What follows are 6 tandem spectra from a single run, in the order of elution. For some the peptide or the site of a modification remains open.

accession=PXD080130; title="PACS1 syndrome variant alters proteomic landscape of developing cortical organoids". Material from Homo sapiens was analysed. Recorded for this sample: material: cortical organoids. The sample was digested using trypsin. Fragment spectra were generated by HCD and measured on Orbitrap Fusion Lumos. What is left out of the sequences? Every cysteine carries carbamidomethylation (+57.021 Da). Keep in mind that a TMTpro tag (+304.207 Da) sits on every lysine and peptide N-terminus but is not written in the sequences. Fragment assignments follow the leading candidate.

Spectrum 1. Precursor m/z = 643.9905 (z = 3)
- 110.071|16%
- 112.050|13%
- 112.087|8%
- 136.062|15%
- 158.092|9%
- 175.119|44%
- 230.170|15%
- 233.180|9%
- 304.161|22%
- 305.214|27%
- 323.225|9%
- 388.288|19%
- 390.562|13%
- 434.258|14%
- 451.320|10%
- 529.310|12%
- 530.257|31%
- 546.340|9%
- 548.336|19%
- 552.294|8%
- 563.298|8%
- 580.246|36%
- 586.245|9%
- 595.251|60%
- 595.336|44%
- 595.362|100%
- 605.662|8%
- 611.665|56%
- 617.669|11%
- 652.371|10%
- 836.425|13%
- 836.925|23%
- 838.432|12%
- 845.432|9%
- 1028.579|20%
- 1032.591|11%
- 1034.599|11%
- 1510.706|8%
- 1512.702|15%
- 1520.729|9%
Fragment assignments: 175.119 y1 +R, 304.161 y2 +E, 530.257 y4 +PE, 434.258 b1 +E, 563.298 b2 +E, 158.092 y1-NH3, 110.071 imm H, 112.087 imm R-NH3, 305.214 intact tag
Peptide: EEHSKT[Phospho]PEER
Confidence: 0.60
Other possibilities: EEHS[Phospho]KTPEER (confidence 0.35)
The site of the modification is ambiguous.

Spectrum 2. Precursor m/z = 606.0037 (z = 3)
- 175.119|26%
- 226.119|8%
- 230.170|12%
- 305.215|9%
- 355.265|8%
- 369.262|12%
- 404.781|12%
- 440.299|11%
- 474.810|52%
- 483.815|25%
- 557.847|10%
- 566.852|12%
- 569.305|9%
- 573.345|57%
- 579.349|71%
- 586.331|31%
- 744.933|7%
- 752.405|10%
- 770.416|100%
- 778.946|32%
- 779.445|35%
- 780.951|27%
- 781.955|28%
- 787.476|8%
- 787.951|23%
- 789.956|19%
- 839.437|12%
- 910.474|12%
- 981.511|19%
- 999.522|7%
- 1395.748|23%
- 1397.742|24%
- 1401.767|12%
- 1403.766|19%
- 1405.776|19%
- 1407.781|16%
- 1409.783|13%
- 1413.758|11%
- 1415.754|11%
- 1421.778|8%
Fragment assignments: 175.119 y1 +R, 586.331 y5, 770.416 y7 +PS, 369.262 b1(2+) +K, 404.781 b2(2+) +A, 440.299 b3(2+) +A, 569.305 y5-NH3, 752.405 y7-H2O, 839.437 y8-H3PO4, 910.474 y9-H3PO4, 981.511 y10-H3PO4, 474.810 b4-H3PO4(2+), 566.852 b6-H3PO4(2+), 573.345 prec-H3PO4(3+), 226.119 internal PQ, 305.215 intact tag
Peptide: KAAS[Phospho]PSPQSVR
Confidence: 0.98
Modified residues: phosphorylation on S4 | Explained intensity: 46%

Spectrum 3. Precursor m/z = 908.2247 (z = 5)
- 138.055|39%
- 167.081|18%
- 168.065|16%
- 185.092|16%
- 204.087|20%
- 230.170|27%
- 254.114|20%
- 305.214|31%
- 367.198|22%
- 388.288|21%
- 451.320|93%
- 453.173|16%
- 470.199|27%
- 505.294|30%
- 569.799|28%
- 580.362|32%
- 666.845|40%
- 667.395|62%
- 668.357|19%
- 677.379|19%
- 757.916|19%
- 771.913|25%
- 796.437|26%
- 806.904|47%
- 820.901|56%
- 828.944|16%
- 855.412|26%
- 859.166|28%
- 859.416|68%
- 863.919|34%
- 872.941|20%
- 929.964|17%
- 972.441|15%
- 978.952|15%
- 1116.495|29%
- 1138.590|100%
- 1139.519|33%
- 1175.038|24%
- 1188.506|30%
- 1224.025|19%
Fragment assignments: 451.320 y1 +K, 580.362 y2 +E, 667.395 y3 +S, 796.437 y4 +E, 1138.590 y8, 569.799 y8(2+), 505.294 b2 +AE, 677.379 b4 +TA, 972.441 b6 +S[Phospho]Q, 820.901 b12(2+), 978.952 b15(2+) +SDN, 1188.506 b19(2+), 1224.025 b20(2+) +A, 666.845 b10-H3PO4(2+), 771.913 b12-H3PO4(2+), 855.412 b13-H2O(2+), 872.941 b14-H3PO4(2+), 929.964 b15-H3PO4(2+), 1139.519 b19-H3PO4(2+), 1175.038 b20-H3PO4(2+), 167.081 internal SP-H2O, 185.092 internal SP, 470.199 internal PGNSN, 305.214 intact tag
Peptide: AETAS[Phospho]QSQRSPISDNSGCDAPGNSNPSLSVPSSAESEK
Confidence: 0.45
Other possibilities: AETASQSQRS[Phospho]PISDNSGCDAPGNSNPSLSVPSSAESEK (confidence 0.35); AETASQS[Phospho]QRSPISDNSGCDAPGNSNPSLSVPSSAESEK (confidence 0.05)
The site of the modification is ambiguous.

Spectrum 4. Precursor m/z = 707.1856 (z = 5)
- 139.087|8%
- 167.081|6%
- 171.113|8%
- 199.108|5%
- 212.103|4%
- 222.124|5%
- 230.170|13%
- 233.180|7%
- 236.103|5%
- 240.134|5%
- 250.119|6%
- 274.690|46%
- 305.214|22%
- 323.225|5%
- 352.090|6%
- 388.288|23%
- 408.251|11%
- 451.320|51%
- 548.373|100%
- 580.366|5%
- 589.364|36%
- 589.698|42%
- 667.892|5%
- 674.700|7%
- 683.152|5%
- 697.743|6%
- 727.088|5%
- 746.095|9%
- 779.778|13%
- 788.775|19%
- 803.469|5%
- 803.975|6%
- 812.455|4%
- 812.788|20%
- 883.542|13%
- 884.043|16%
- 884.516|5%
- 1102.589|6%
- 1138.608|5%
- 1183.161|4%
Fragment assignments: 451.320 y1 +K, 548.373 y2 +P, 274.690 y2(2+), 883.542 b8(2+), 589.364 b8(3+), 697.743 b11(3+) +PNN, 788.775 b14(3+) +SGE, 812.455 b15(3+) +A, 408.251 y5-H3PO4(2+), 212.103 internal PN, 305.214 intact tag, 589.698 b8(3+)+i, 884.043 b8(2+)+i
Peptide: KFSGFSAKPNNSGEAPSSPT[Phospho]PK
Confidence: 0.60
Other possibilities: KFSGFSAKPNNSGEAPSS[Phospho]PTPK (confidence 0.25)
The site of the modification is ambiguous.

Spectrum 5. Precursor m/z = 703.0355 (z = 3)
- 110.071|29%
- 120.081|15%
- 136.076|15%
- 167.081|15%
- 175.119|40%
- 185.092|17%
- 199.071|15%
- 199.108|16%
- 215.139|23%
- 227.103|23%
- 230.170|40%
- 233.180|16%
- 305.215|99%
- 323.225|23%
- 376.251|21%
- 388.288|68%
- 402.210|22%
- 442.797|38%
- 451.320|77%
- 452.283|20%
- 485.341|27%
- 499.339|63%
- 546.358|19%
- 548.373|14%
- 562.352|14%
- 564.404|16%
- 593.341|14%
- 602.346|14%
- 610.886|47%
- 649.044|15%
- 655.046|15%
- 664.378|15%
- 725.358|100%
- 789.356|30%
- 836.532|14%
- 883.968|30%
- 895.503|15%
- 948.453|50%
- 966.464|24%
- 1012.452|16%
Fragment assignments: 175.119 y1 +R, 789.356 y7, 452.283 b1 +F, 442.797 b2(2+) +K, 499.339 b3(2+) +I, 402.210 y4-CH4SO, 725.358 y7-CH4SO, 1012.452 y10-H3PO4, 610.886 b6-H3PO4(2+), 120.081 imm F, 305.215 intact tag
Peptide: FKIPGS[Phospho]PPESM[Oxidation]GR
Confidence: 0.90
Modified residues: phosphorylation on S6 and oxidation on M11 | Explained intensity: 41%

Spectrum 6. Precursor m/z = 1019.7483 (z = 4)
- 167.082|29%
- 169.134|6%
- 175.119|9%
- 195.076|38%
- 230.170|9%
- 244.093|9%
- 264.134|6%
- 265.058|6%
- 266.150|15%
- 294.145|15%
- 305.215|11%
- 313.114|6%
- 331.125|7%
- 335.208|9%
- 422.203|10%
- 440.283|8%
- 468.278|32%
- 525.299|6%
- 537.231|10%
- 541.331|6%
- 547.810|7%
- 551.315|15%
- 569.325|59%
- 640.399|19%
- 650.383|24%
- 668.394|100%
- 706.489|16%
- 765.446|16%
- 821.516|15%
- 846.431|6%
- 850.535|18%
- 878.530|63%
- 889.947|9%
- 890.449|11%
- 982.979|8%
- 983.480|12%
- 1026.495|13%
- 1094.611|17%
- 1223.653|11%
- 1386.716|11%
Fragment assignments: 175.119 y1 +R, 706.489 y3 +KV, 821.516 y4 +D, 1094.611 y7 +GTD, 547.810 y7(2+), 1223.653 y8 +E, 1386.716 y9 +Y, 846.431 y12(2+) +GTF, 889.947 y13(2+) +S, 982.979 y15(2+) +GE, 1026.495 y16(2+) +S, 468.278 b1 +Y, 569.325 b2 +T, 668.394 b3 +V, 765.446 b4 +P, 878.530 b5 +L, 551.315 b2-H2O, 650.383 b3-H2O, 440.283 a1, 541.331 a2, 640.399 a3, 850.535 a5, 244.093 internal QD, 265.058 internal PS[Phospho], 313.114 internal QDS-H2O, 331.125 internal QDS, 305.215 intact tag, 890.449 y13(2+)+i, 983.480 y15(2+)+i
Peptide: YTVPLPS[Phospho]PVQDSENLSGESGTFYEGTDDKVR
Confidence: 0.85
Other possibilities: YTVPLPSPVQDS[Phospho]ENLSGESGTFYEGTDDKVR (confidence 0.15)
The site of the modification is ambiguous.
Modified residues: phosphorylation on S7 | Explained intensity: 78%